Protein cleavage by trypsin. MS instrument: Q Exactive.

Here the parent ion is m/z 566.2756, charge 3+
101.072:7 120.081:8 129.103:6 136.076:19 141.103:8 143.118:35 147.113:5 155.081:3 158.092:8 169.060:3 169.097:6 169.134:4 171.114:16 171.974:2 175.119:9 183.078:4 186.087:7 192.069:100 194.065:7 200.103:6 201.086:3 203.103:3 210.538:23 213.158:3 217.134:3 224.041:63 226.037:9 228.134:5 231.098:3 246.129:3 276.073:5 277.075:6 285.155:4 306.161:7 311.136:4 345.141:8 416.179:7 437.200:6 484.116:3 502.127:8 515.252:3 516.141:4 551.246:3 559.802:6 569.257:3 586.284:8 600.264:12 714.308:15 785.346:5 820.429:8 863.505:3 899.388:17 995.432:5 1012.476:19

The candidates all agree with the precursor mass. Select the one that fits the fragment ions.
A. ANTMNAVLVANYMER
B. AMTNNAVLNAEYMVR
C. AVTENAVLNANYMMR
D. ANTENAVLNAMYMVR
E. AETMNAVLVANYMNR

Candidate C.

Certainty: high, 99%
Marked peaks: {"136.076": "immonium Y", "143.118": "a2", "158.092": "y1-NH3", "171.114": "b2", "175.119": "y1", "285.155": "internal NAV", "306.161": "y2", "345.141": "internal TEN", "416.179": "internal TENA", "437.200": "y3", "515.252": "b5", "569.257": "b6-NH3", "586.284": "b6", "600.264": "y4", "714.308": "y5", "785.346": "y6", "899.388": "y7", "1012.476": "y8"}